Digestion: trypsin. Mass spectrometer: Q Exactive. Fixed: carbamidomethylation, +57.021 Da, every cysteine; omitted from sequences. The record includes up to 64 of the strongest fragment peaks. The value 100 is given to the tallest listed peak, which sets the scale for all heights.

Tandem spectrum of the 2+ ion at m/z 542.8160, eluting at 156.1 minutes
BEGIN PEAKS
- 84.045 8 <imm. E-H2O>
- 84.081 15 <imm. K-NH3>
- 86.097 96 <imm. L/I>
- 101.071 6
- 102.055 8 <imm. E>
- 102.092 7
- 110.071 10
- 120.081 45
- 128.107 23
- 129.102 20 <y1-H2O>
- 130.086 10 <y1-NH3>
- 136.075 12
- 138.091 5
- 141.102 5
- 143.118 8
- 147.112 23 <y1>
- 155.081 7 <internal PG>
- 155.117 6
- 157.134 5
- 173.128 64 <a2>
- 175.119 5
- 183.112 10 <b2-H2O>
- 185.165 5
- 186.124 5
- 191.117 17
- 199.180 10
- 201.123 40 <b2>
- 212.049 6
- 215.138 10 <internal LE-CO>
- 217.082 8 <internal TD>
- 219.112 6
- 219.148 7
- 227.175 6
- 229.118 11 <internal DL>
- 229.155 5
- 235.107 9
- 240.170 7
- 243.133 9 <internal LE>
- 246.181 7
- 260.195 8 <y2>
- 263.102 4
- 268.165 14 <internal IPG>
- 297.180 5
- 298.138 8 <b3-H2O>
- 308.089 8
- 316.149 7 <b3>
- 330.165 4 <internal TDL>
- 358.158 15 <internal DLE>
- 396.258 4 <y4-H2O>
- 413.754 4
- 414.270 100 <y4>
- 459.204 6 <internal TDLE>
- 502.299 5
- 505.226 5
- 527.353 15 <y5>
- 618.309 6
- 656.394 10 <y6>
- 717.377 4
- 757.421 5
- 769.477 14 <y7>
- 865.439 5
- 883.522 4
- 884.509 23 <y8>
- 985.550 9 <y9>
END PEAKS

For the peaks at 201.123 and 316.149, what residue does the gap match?
The peaks are 115.026 apart, matching aspartate (D) with residue mass 115.027.

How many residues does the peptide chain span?
10 residues.

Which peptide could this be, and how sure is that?
* VTDLEIPGLK, 0.99

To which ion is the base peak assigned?
m/z 414.270, ion y4, the last 4 residues (PGLK), charge 1+.

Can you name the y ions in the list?
y1, y2, y4, y5, y6, y7, y8 and y9.

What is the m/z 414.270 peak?
It is y4 at m/z 414.270: the last 4 residues (PGLK), charge 1+.

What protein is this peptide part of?
Prolow-density lipoprotein receptor-related protein 1 isoform X1 (lrp1aa, A0AC58GRC7), residues 3968 to 3977.